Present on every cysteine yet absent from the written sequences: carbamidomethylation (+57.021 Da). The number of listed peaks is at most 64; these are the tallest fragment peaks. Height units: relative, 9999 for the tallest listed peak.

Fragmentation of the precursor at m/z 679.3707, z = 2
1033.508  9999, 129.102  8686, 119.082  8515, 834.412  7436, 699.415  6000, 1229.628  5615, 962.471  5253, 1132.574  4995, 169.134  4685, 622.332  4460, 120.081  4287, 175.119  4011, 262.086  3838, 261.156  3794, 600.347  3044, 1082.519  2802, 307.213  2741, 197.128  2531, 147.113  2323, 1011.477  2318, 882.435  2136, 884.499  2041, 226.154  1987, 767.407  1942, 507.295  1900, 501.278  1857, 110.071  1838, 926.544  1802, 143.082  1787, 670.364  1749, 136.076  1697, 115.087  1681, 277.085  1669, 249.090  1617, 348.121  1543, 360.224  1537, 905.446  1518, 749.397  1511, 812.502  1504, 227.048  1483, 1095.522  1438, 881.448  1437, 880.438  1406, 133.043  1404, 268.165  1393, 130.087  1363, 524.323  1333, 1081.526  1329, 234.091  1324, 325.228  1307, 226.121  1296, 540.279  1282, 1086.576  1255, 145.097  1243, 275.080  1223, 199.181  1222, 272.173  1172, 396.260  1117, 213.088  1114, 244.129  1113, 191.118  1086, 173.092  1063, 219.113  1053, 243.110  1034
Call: KPVAGAPDVSFNR (very likely)
Mass error: +8.7 ppm
Backbone bonds with an ion: 8 of 12
Observed mass: 1356.727 Da
Fragment ions: [(120.081, "immonium F"), (175.119, "y1"), (226.121, "internal GAP"), (226.154, "b2"), (268.165, "internal PVA"), (307.213, "b3-H2O"), (325.228, "b3"), (396.260, "b4"), (507.295, "b6-NH3"), (524.323, "b6"), (622.332, "y5"), (670.364, "precursor-H2O^2"), (834.412, "y7"), (905.446, "y8"), (962.471, "y9"), (1033.508, "y10"), (1132.574, "y11"), (1229.628, "y12")]
Likely also present: AAECNIVVTQPR, charge 2, m/z 679.35; its peaks: b2 143.082, y2 272.173, y4 501.278, y5 600.347, y6 699.415, y7 812.502, y8 926.544, y9 1086.576

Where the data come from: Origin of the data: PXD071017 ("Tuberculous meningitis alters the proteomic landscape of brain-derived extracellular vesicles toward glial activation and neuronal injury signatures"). The biological source of the sample is Oryctolagus cuniculus. Sample conditions: material: brain-derived extracellular vesicles. Protease for the digest: trypsin. Acquisition was done on Orbitrap Exploris 240.